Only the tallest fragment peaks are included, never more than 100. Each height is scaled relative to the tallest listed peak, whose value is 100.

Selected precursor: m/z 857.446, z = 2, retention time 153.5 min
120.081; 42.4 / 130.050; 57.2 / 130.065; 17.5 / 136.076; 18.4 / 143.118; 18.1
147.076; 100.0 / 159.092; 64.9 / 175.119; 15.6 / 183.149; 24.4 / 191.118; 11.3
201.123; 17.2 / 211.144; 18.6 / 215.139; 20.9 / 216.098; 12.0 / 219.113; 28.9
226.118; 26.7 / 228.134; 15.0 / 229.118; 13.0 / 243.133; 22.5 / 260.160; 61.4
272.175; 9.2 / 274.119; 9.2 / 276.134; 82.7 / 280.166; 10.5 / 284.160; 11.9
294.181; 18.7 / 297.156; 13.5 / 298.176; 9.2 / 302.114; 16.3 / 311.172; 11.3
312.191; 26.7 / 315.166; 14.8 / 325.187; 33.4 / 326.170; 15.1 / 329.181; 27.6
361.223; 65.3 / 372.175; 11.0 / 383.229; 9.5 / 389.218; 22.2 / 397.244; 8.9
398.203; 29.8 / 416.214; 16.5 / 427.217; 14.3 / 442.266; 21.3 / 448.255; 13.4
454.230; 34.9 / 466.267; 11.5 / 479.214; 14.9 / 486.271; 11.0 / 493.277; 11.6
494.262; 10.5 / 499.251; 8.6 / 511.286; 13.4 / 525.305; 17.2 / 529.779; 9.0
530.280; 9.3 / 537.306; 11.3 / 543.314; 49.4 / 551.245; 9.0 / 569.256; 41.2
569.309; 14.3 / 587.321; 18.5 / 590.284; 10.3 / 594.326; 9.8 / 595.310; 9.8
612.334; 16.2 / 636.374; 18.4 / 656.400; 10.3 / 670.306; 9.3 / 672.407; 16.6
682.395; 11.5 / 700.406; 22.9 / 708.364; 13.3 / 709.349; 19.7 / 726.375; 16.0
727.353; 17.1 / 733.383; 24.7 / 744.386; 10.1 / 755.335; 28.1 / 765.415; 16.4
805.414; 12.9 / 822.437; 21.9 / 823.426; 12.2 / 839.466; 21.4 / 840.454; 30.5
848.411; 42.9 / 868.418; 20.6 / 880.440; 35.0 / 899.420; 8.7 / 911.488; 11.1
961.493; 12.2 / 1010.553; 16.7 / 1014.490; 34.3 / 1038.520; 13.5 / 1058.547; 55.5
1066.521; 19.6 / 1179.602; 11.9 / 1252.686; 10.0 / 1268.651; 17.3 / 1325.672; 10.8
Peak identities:
  120.081 imm. F
  130.050 y1-NH3
  147.076 y1
  159.092 imm. W
  191.118 a2
  219.113 b2
  243.133 y2-NH3
  260.160 y2
  276.134 b3
  294.181 PLT-H2O internal
  312.191 PLT internal
  325.187 PQV internal
  361.223 a4
  389.218 b4
  454.230 PQVE internal
  486.271 b5
  537.306 PLTPQ internal
  569.256 PQVED internal
  636.374 PLTPQV internal
  672.407 a7
  682.395 b7-H2O
  700.406 b7
  755.335 PQVEDW internal
  899.420 y7-H2O
  1014.490 y8
  1268.651 b12
  1325.672 y11
Best candidate: FAGIPLTPQVEDWIQ, 98%
Modified residues: none
Elemental formula: C81H120N18O23
Intensity explained: 43%
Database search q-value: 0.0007
Taxon: Homo sapiens
Precursor neutral mass: 1712.877 Da
Cleavage: one end was not made by the enzyme

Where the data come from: The biological material was derived from Homo sapiens. Conditions of this sample: material: intervertebral disc; extract: 4M guanidine hydrochloride extract, tryptic peptides; fraction: high pH reversed-phase fraction 2. Protein digestion was performed with trypsin. The measurements used Orbitrap Fusion Lumos as the mass spectrometer and HCD for fragmentation.